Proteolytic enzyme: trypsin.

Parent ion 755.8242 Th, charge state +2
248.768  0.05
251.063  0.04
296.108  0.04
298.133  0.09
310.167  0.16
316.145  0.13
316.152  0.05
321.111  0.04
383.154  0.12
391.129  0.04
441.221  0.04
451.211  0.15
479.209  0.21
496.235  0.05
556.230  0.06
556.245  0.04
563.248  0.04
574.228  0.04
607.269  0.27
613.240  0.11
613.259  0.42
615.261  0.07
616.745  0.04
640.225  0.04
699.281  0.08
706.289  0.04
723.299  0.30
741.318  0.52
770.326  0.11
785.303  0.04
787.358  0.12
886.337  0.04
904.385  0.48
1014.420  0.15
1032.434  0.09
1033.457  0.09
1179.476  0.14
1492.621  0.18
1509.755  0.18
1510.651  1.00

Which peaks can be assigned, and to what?
y3 +MYK (441.22); y4 +D (556.25); y5 +G (613.26); y6 +Q (741.32); y7 +Y (904.39); y8 +Q (1032.43); y11 2+ +SDY (699.28); b3 +LSD (316.15); b4 +Y (479.21); b5 +Q (607.27); b6 +Y (770.33); y6-H2O (723.30); y8-H2O (1014.42); b3-H2O (298.13); parent (1510.65)

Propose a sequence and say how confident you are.
LSDYQYQGDMYK
Match probability: 99%
Other contenders: none found

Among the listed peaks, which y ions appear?
y3, y4, y5, y6, y7, y8 and y11.